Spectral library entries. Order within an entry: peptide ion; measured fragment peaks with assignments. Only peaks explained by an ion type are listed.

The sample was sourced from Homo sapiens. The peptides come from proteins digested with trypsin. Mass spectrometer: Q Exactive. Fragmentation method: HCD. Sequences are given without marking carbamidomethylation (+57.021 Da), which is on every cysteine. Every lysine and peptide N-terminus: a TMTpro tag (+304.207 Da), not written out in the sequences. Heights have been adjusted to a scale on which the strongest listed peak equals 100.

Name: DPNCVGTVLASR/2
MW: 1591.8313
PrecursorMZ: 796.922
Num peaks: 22
112.087 2 imm(R-NH3)
158.092 3 y1-NH3
175.119 9 y1
212.103 4 int. PN
245.125 2 y2-NH3
305.214 4 cleaved tag
333.188 3 y3
372.133 5 int. PNC
420.241 32 b1
446.272 3 y4
471.202 4 int. PNCV
545.341 2 y5
631.336 3 b3
703.409 6 y7
791.368 3 b4
802.477 3 y8
962.507 3 y9
1030.491 2 b7-H2O
1048.502 2 b7
1155.593 4 y11-H2O
1156.583 6 y11-NH3
1173.604 100 y11
Match confidence: near certain, 99%